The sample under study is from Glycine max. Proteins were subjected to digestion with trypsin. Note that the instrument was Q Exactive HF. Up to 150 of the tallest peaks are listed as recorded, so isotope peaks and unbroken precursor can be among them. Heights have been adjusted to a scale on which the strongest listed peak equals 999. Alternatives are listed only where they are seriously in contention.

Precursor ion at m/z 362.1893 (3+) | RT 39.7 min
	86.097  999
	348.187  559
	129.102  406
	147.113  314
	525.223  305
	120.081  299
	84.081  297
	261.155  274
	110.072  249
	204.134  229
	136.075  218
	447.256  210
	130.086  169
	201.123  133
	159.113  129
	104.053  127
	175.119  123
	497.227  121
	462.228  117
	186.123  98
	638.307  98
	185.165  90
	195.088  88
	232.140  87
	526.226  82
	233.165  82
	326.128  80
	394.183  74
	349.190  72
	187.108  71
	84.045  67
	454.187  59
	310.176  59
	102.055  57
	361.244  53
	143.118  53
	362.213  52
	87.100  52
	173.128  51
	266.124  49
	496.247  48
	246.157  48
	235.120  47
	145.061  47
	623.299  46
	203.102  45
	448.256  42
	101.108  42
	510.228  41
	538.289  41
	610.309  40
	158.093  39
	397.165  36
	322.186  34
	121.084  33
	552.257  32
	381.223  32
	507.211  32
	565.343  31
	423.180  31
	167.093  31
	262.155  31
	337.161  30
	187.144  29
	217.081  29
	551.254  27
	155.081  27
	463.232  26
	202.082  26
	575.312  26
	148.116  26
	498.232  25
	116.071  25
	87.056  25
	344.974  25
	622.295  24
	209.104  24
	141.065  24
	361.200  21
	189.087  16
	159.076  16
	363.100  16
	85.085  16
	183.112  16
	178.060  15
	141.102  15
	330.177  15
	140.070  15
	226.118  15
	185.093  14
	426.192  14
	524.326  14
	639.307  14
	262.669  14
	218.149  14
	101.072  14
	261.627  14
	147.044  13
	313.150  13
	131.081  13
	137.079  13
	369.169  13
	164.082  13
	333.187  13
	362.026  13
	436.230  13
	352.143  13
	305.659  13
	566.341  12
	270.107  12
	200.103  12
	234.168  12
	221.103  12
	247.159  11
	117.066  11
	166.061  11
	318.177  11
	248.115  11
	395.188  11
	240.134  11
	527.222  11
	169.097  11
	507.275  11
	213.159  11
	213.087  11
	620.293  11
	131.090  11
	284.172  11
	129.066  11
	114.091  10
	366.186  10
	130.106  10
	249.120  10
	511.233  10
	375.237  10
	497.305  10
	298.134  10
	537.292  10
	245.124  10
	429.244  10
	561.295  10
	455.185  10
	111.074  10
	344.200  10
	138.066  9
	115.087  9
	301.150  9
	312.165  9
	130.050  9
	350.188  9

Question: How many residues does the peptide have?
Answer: 12 residues long.

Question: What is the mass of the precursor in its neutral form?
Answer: In daltons, 1083.546, from (m/z − 1.00728) × 3.

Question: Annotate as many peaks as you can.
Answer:
imm. L/I: 86.097
y4: 348.187
y1-H2O: 129.102
y1: 147.113
b6: 525.223
imm. K-NH3: 84.081
y3: 261.155
imm. H: 110.072
y2: 204.134
y5: 447.256
y1-NH3: 130.086
imm. M: 104.053
a6: 497.227
y2-H2O: 186.123
b7: 638.307
int. IV-CO: 185.165
int. GH: 195.088
b6 iso1: 526.226
b3: 326.128
y4 iso1: 349.190
y2-NH3: 187.108
b5: 454.187
imm. L/I iso1: 87.100
int. GHA: 266.124
int. SG: 145.061
y5 iso1: 448.256
imm. K: 101.108
a7: 610.309
b4: 397.165
b6-H2O: 507.211
int. GH-CO: 167.093
int. HAGA: 337.161
int. SGG: 202.082
y1 iso1: 148.116
a6 iso1: 498.232
int. HA: 209.104
imm. K-NH3 iso1: 85.085
y4-H2O: 330.177
a5: 426.192
b7 iso1: 639.307
int. AG-CO: 101.072
y3^2+: 131.081
a4: 369.169
int. AGA: 200.103
int. SG-CO: 117.066
int. IV: 213.159
b7-H2O: 620.293
y1-NH3 iso1: 131.090
int. AG: 129.066
y1-H2O iso1: 130.106
a3: 298.134
y5-H2O: 429.244
imm. H iso1: 111.074
int. VSGG: 301.150

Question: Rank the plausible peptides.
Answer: MGHAGAIVSGGK
Est. probability: 99%

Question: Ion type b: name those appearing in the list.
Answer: b3, b4, b5, b6 and b7.